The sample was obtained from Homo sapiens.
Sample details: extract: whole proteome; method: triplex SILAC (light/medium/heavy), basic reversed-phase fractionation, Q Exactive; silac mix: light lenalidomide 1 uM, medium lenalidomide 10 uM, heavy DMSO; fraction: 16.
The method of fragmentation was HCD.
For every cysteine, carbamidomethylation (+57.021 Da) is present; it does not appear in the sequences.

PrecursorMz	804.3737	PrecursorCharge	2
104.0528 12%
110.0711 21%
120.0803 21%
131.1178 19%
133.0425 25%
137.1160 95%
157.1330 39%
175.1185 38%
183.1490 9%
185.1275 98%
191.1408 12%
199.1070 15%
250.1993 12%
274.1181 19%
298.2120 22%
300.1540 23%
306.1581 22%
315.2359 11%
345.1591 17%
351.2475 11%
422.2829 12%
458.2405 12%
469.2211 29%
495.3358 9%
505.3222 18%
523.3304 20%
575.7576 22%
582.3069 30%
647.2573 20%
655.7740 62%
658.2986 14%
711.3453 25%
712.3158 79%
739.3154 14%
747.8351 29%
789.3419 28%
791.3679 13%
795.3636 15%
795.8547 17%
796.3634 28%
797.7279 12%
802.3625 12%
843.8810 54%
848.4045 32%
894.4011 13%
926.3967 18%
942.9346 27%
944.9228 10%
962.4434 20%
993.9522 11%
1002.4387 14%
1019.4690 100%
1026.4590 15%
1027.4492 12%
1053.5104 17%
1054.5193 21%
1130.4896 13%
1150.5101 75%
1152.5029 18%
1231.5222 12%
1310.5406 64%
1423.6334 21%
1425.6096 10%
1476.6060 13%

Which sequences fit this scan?
LALCMGNHELYMR 99%

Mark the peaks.
175.1185 (y1), 306.1581 (y2), 469.2211 (y3), 582.3069 (y4), 711.3453 (y5), 848.4045 (y6), 962.4434 (y7), 1019.4690 (y8), 1150.5101 (y9), 575.7576 (y9++), 1310.5406 (y10), 655.7740 (y10++), 1423.6334 (y11), 712.3158 (y11++), 747.8351 (y12++), 185.1275 (b2), 298.2120 (b3), 458.2405 (b4), 1026.4590 (b9), 1002.4387 (y8-NH3), 647.2573 (y10-NH3++), 739.3154 (y12-NH3++), 157.1330 (a2), 795.3636 (parent-H2O++), 795.8547 (parent-NH3++), 345.1591 (int(ALC)), 104.0528 (imm. M), 110.0711 (imm. H), 133.0425 (imm. C(cam)), 796.3634 (parent-NH3++ M+1)

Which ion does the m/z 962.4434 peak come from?
The peak at m/z 962.4434 belongs to y7, i.e. the last 7 residues (NHELYMR), charge 1+.

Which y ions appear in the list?
y1, y2, y3, y4, y5, y6, y7, y8, y9, y10, y11 and y12.

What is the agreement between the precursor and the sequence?
m/z (calc) = 804.3782; error = -5.6 ppm.